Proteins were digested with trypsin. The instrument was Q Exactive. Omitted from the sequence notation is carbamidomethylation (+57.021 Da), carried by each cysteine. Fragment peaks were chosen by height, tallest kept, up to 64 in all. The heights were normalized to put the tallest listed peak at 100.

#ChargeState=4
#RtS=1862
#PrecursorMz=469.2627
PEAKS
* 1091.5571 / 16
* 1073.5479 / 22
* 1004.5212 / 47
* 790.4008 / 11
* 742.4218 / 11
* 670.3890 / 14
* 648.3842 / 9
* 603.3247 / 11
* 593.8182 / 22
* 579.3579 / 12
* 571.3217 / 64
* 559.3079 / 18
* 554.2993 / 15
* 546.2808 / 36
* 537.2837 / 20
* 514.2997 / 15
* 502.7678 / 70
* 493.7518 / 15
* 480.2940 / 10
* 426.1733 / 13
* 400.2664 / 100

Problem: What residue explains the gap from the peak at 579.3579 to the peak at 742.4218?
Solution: Gap: 163.0639 | Match: tyrosine (Y) | Residue mass: 163.0633

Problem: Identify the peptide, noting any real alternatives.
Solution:
1. ITHKVYFDISVGNPVGK | 0.99

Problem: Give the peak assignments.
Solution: {"b4": 480.2940, "b8++": 502.7678, "y5": 514.2997, "y6-NH3": 554.2993, "b9++": 559.3079, "y6": 571.3217, "b5": 579.3579, "b10-H2O++": 593.8182, "y7": 670.3890, "b6": 742.4218, "b8": 1004.5212}

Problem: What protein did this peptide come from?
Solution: Photosynthetic NDH subunit of lumenal location 5, chloroplastic (PNSL5, Q9ASS6), residues 88 to 104.